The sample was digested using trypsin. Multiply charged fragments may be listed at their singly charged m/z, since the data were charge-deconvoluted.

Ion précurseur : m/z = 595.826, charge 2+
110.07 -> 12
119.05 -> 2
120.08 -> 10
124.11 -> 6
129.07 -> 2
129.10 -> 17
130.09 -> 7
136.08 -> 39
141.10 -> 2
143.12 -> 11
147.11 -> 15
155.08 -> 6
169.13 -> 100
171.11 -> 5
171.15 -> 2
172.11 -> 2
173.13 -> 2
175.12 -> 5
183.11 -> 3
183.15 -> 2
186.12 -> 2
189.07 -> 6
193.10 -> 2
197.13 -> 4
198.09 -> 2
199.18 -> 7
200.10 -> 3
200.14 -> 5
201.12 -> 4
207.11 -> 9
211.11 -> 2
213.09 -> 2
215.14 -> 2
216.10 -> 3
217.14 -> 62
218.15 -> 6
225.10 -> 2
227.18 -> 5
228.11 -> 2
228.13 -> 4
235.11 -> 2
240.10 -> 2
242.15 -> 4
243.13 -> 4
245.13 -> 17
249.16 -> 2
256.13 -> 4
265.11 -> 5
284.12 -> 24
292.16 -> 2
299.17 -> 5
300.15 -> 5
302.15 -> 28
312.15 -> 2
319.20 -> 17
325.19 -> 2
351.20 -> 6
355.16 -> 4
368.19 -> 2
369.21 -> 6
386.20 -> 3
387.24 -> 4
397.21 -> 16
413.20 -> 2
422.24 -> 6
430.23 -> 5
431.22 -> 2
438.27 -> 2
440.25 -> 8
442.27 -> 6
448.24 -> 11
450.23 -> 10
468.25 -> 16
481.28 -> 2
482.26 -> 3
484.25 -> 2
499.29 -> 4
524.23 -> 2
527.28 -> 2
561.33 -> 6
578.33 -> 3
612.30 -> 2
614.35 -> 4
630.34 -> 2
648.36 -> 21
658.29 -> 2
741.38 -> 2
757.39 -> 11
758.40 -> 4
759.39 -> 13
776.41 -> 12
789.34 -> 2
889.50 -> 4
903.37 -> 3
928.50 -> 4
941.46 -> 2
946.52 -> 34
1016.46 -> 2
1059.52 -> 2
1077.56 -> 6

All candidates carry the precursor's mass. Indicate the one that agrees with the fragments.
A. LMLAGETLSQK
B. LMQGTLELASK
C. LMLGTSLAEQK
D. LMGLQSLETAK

Option D. b and y ions matched: 4 for A, 4 for B, 5 for C and 12 for D.

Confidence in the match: high, 99%
Assigned peaks: [(129.10, "y(1)-H2O+"), (130.09, "y(1)-NH3+"), (147.11, "y(1)+"), (200.14, "y(2)-H2O+"), (201.12, "y(2)-NH3+"), (217.14, "a(2)+"), (218.15, "y(2)+"), (245.13, "b(2)+"), (299.17, "internal GLQ"), (302.15, "b(3)+"), (319.20, "y(3)+"), (386.20, "internal GLQS"), (430.23, "y(4)-H2O+"), (431.22, "y(4)-NH3+"), (442.27, "internal LQSL"), (448.24, "y(4)+"), (561.33, "y(5)+"), (648.36, "y(6)+"), (758.40, "y(7)-H2O+"), (759.39, "y(7)-NH3+"), (776.41, "y(7)+"), (889.50, "y(8)+"), (928.50, "y(9)-H2O+"), (946.52, "y(9)+"), (1077.56, "y(10)+")]